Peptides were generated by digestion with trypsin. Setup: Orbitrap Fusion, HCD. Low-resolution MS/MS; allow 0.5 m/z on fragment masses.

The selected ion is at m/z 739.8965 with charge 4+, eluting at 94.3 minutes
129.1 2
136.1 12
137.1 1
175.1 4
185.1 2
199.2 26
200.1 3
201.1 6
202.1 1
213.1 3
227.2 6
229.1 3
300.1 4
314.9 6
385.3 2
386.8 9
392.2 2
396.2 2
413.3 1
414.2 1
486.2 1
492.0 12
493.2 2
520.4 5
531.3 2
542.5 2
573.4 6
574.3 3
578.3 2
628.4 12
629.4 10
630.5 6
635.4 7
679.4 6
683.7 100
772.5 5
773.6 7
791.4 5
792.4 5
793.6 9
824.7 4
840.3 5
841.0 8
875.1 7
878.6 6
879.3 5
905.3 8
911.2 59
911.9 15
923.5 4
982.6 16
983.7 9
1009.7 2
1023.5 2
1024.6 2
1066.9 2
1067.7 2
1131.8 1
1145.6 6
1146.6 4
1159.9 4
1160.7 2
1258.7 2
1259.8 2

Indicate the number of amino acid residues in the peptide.
Its length is 26 residues.

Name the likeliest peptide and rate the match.
LIPDSIGKDIEKACQSIYPLHDVFVR (confidence 99%)

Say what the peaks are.
175.1: y1, 520.4: y4, 635.4: y5, 772.5: y6, 386.8: y6++, 982.6: y8, 492.0: y8++, 1145.6: y9, 573.4: y9++, 1258.7: y10, 1009.7: y17++, 1159.9: y20++, 911.2: y24+++, 227.2: b2, 199.2: a2, 136.1: immonium Y, 983.7: y8 isotope, 1146.6: y9 isotope, 1259.8: y10 isotope

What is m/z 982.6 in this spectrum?
The peak at m/z 982.6 is the ion y8, which here means the last 8 residues (PLHDVFVR), charge 1+.

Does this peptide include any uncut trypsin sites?
2; cleavage was missed after K8 and K12.

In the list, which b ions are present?
b2.

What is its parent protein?
Small ribosomal subunit protein eS1 (Rps3a, P97351), residues 188 to 213 (not unique: other genes encoding it, 1).